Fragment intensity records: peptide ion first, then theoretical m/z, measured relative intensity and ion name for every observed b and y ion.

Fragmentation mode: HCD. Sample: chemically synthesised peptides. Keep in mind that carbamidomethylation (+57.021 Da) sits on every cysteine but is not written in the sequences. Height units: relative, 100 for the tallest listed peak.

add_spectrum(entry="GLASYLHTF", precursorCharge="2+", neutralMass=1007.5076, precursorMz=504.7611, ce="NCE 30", peaks=[
    (166.086,36,"y1"),
    (171.113,100,"b2"),
    (242.150,24,"b3"),
    (267.134,7,"y2"),
    (329.182,5,"b4"),
    (340.674,5,"y5²⁺"),
    (404.193,49,"y3"),
    (517.277,18,"y4"),
    (680.340,24,"y5"),
    (767.372,45,"y6"),
    (838.409,73,"y7"),
    (843.436,4,"b8")
])

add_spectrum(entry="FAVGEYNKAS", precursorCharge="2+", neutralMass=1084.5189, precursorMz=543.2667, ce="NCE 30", peaks=[
    (106.050,14,"y1"),
    (177.087,5,"y2"),
    (219.113,100,"b2"),
    (305.182,9,"y3"),
    (318.181,7,"b3"),
    (375.203,3,"b4"),
    (419.225,9,"y4"),
    (434.214,12,"y8²⁺"),
    (455.227,1,"b8²⁺"),
    (504.245,3,"b5"),
    (582.288,14,"y5"),
    (667.309,1,"b6"),
    (711.331,9,"y6"),
    (768.352,55,"y7"),
    (867.421,34,"y8"),
    (938.458,9,"y9"),
    (980.484,3,"b9")
])

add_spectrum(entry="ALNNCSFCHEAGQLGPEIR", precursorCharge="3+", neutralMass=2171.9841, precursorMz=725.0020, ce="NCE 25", peaks=[
    (175.119,8,"y1"),
    (185.128,29,"b2"),
    (257.653,3,"y4²⁺"),
    (288.203,10,"y2"),
    (299.171,10,"b3"),
    (406.735,7,"y7²⁺"),
    (413.214,5,"b4"),
    (514.298,15,"y4"),
    (571.320,54,"y5"),
    (573.245,3,"b5"),
    (603.815,7,"y11²⁺"),
    (617.242,3,"b10²⁺"),
    (683.830,12,"y12²⁺"),
    (684.404,27,"y6"),
    (745.301,13,"b13²⁺"),
    (757.364,12,"y13²⁺"),
    (800.880,41,"y14²⁺"),
    (869.484,21,"y8"),
    (880.896,39,"y15²⁺"),
    (937.917,43,"y16²⁺"),
    (940.521,12,"y9"),
    (943.401,8,"b17²⁺"),
    (994.939,100,"y17²⁺"),
    (1069.564,5,"y10"),
    (1304.515,7,"b11"),
    (1361.536,3,"b12"),
    (1489.595,3,"b13")
])

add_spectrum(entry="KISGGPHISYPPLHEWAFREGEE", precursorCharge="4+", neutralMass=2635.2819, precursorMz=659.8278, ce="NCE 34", peaks=[
    (148.060,14,"y1"),
    (242.186,7,"b2"),
    (339.190,41,"b7²⁺"),
    (395.732,8,"b8²⁺"),
    (439.248,8,"b9²⁺"),
    (443.261,9,"b5"),
    (495.605,4,"b14³⁺"),
    (520.780,12,"b10²⁺"),
    (538.619,4,"b15³⁺"),
    (540.314,9,"b6"),
    (569.306,13,"b11²⁺"),
    (617.833,8,"b12²⁺"),
    (619.268,8,"y5"),
    (645.281,32,"y10²⁺"),
    (674.375,7,"b13²⁺"),
    (677.373,24,"b7"),
    (699.666,1,"y17³⁺"),
    (732.017,1,"y18³⁺"),
    (742.904,1,"b14²⁺"),
    (750.349,11,"y12²⁺"),
    (751.024,1,"y19³⁺"),
    (766.337,17,"y6"),
    (770.031,4,"y20³⁺"),
    (798.876,100,"y13²⁺"),
    (799.042,32,"y21³⁺"),
    (807.425,1,"b15²⁺"),
    (836.736,13,"y22³⁺"),
    (837.374,39,"y7"),
    (880.407,8,"y14²⁺"),
    (923.923,12,"y15²⁺"),
    (980.465,7,"y16²⁺"),
    (1023.453,41,"y8"),
    (1040.552,3,"b10"),
    (1048.995,1,"y17²⁺"),
    (1152.496,28,"y9"),
    (1289.555,7,"y10"),
    (1499.691,1,"y12")
])

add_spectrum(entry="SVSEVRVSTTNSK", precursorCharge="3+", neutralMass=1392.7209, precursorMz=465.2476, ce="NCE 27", peaks=[
    (187.108,7,"b2"),
    (234.145,1,"y2"),
    (496.280,7,"y9²⁺"),
    (560.801,4,"y10²⁺"),
    (604.318,100,"y11²⁺"),
    (653.852,2,"y12²⁺")
])